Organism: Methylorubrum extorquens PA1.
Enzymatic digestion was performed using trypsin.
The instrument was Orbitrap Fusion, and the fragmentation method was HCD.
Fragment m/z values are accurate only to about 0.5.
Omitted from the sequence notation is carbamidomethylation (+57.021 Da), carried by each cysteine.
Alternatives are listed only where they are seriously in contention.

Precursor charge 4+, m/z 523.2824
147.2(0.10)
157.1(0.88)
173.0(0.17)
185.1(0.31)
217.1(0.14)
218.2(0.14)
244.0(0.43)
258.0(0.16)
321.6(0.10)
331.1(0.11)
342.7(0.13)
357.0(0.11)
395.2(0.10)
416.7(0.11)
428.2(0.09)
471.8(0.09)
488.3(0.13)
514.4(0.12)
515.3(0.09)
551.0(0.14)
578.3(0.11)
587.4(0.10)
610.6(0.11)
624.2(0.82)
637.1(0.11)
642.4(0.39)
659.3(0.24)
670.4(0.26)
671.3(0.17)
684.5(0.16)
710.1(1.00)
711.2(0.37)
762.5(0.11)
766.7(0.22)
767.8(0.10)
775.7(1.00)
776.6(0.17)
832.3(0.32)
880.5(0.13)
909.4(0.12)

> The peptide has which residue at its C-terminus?
Lysine [K].

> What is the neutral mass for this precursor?
Taking the proton mass 1.00728 off the m/z and then multiplying by 4 gives 2089.100 Da.

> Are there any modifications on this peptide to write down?
No, nothing to report.

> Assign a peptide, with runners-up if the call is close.
ALDGAIMTAPAHRDPELLAK (secure)

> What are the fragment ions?
y13++ at 710.1, y14++ at 775.7, a2+ at 157.1, y11++ at 624.2, y15++ at 832.3, b2+ at 185.1, y6+ at 670.4, y12++ at 659.3, y2+ at 218.2, b17++ at 880.5, b4+ at 357.0, y3+ at 331.1, y1+ at 147.2, b5+ at 428.2